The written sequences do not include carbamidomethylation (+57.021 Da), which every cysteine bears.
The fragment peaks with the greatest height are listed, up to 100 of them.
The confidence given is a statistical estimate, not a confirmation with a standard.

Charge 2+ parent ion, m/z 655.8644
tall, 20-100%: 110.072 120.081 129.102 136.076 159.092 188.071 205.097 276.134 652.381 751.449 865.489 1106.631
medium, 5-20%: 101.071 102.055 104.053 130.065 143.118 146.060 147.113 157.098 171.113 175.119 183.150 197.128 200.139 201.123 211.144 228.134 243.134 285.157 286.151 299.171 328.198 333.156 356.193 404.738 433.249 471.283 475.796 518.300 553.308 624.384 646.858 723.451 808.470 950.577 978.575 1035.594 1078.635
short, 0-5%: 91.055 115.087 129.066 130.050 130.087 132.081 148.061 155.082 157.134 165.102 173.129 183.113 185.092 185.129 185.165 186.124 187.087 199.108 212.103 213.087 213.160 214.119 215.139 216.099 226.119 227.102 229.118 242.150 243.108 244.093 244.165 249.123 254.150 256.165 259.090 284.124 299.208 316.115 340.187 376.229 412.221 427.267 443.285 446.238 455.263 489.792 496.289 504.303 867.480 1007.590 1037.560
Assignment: REPLGVVGGIGAW, 0.99
Modifications: none
Elemental formula: C60H95N17O16
Mass error: -0.0 ppm
Explained intensity: 59%
Bonds covered: 10 of 12
Source protein: Aldehyde dehydrogenase domain-containing protein (NEMVEDRAFT_v1g192075, A7SPJ4)
Position in protein: 116-128
Precursor neutral mass: 1309.714 Da
Termini: one end was not made by the enzyme
What each peak is: 101.07 is internal GA-CO, 102.06 is imm. E, 129.07 is internal GA, 129.10 is internal GV-CO, 143.12 is internal LG-CO, 157.10 is internal GV, 159.09 is imm. W, 171.11 is internal LG, 183.15 is internal PL-CO, 187.09 is y1-H2O, 199.11 is internal EP-CO, 205.10 is y1, 211.14 is internal PL, 214.12 is internal VGG, 227.10 is internal EP, 228.13 is internal GGI, 242.15 is internal IGA, 256.17 is internal GVV, 276.13 is y2, 285.16 is internal GGIG, 286.15 is b2, 299.17 is internal GIGA, 333.16 is y3, 340.19 is internal EPL, 376.23 is b7^2, 404.74 is b8^2, 433.25 is b9^2, 446.24 is y4, 489.79 is b10^2, 496.29 is b4, 518.30 is b11^2, 553.31 is b5, 624.38 is a6, 646.86 is parent-H2O^2, 652.38 is b6, 723.45 is a7, 751.45 is b7, 808.47 is b8, 865.49 is b9, 950.58 is a10, 978.58 is b10, 1035.59 is b11, 1078.64 is a12, 1106.63 is b12

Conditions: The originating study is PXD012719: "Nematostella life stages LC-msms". Sample from Nematostella vectensis. Digest: trypsin. Mass spectrometer Q Exactive, fragmentation HCD.